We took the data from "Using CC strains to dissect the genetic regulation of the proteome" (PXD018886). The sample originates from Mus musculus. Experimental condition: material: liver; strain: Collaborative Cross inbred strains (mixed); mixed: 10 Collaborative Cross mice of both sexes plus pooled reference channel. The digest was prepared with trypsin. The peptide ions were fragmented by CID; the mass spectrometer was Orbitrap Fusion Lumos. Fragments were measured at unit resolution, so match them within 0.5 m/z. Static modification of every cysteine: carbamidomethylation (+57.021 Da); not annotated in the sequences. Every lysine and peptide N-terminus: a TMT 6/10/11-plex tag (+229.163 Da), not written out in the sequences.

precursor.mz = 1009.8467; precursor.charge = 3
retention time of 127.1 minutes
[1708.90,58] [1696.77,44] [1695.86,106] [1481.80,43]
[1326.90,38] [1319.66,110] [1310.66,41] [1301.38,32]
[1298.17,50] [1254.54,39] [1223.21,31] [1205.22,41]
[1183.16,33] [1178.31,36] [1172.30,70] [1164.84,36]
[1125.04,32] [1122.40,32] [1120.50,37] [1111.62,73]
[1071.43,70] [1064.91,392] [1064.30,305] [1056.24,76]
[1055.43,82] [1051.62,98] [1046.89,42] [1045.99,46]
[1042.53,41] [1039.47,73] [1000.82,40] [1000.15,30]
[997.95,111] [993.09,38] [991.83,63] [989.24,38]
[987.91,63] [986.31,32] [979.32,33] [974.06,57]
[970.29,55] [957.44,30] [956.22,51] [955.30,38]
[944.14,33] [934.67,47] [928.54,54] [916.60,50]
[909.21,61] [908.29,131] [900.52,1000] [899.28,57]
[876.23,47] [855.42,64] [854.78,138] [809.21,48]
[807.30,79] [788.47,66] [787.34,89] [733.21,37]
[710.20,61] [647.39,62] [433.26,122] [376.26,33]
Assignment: GEEEILPPCNLQVFTYTCDVGK 99%
Modified residues: only the fixed ones; Calculated monoisotopic mass: 3026.5135 Da; Bonds covered: 12 of 21; Species: Mus musculus; Residues the ladder does not order: G1-I5, P7-C9, N10-L11, Q12-V13, D19-V20
Labelled peaks:
y1	376.26
y2	433.26
y4	647.39
b5	787.34
y5	807.30
b13++	854.78
b6	900.52
y6	908.29
y6 13C	909.21
b14++	928.54
b16-H2O++	1051.62
y16-H2O++	1055.43
y16++	1064.91
y7	1071.43
b9	1254.54
y9	1319.66
b11	1481.80
b13	1708.90